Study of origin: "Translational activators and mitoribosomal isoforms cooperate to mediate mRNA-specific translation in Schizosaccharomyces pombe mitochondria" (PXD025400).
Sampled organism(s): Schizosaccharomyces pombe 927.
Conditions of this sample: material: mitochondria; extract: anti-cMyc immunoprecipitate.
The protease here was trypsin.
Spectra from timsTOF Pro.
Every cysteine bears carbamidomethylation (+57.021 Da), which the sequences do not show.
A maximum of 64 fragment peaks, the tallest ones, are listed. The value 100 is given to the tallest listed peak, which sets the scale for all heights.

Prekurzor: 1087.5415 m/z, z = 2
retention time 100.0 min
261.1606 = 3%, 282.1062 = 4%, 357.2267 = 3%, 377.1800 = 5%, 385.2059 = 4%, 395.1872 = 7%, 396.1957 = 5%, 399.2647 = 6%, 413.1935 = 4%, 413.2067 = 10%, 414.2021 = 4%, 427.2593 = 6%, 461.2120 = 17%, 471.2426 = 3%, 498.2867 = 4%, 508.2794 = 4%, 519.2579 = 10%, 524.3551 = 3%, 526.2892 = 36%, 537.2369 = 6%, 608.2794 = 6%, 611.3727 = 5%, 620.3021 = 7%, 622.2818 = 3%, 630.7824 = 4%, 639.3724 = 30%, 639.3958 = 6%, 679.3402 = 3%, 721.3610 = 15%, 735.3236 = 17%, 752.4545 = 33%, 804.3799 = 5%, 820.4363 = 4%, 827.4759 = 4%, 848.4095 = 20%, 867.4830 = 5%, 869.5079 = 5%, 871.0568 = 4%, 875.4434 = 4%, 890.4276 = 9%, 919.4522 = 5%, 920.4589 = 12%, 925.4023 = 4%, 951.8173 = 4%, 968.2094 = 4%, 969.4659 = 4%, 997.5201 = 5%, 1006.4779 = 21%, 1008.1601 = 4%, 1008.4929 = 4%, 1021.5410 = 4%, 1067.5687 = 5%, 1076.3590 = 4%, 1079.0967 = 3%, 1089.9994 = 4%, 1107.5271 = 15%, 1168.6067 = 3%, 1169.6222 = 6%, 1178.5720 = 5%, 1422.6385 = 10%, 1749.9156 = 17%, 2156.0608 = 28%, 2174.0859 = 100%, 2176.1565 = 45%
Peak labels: precursor at 2174.0859; b5 at 526.2892; b7 at 752.4545; b6 at 639.3724; y9 at 1006.4779; y7 at 848.4095; y6 at 735.3236; y10 at 1107.5271; y13 at 1422.6385; b4 at 413.2067; y4 at 519.2579; y5 at 620.3021; b4-H2O at 395.1872; y11 at 1178.5720; b8 at 867.4830; y8 at 919.4522; b10 at 1067.5687; a4 at 385.2059; b3-H2O at 282.1062; b5-H2O at 508.2794; b11 at 1168.6067; int(LLDE) at 471.2426
Proposed peptide: DPSIILLDEATSALDTNTER [very strong, 99%]
Calculated monoisotopic mass: 2173.0750 Da | Explained intensity: 55% | Backbone bonds with an ion: 13 of 19 | Protein: Heavy metal tolerance protein (hmt1, Q02592) | Protein's organism: Schizosaccharomyces pombe | Measured neutral mass: 2173.068 Da | Order not fixed by the main ion series: D1-I4, N17-R20